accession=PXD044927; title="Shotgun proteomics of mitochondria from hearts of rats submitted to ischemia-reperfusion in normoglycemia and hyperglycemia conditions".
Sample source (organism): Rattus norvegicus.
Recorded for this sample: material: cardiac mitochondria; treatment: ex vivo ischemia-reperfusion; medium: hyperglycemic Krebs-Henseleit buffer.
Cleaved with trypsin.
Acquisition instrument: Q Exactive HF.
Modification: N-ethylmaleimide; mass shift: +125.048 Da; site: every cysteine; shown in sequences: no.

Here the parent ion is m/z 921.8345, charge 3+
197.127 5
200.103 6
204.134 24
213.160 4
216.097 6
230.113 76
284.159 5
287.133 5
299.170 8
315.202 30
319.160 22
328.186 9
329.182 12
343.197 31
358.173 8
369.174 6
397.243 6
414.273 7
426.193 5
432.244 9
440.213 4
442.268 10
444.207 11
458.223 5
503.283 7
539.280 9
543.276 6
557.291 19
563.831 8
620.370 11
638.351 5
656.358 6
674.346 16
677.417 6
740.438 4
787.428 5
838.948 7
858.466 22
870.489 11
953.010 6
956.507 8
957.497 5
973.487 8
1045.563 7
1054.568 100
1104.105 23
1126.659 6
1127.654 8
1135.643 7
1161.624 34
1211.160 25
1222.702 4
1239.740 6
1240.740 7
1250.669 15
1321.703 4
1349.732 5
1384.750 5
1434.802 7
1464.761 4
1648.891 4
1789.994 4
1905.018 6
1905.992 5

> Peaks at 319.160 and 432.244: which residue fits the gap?
The two peaks differ by 113.084; this matches leucine or isoleucine (L/I), residue mass 113.084.

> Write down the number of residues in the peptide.
Residues: 28.

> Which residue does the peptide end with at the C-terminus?
K = lysine.

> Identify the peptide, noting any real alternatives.
TGAIVDVPVGDELLGRVVDALGNAIDGK
Chance of being right: 0.99
Not ruled out: n/a

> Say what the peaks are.
197.127 is int(VP), 204.134 is y2, 213.160 is int(IV), 230.113 is b3, 299.170 is int(NAI), 315.202 is a4, 319.160 is y3, 328.186 is int(IVD), 343.197 is b4, 369.174 is int(PVGD), 414.273 is a5, 432.244 is y4, 442.268 is b5, 503.283 is y5, 539.280 is b6-H2O, 557.291 is b6, 638.351 is b7-H2O, 656.358 is b7, 674.346 is y7, 787.428 is y8, 858.466 is y9, 870.489 is y17(2+), 956.507 is y19(2+), 973.487 is y10, 1054.568 is y21(2+), 1104.105 is y22(2+), 1161.624 is y23(2+), 1211.160 is y24(2+), 1384.750 is y14

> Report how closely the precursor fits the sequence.
From the calculated m/z, 921.8344, an error of +0.1 ppm follows.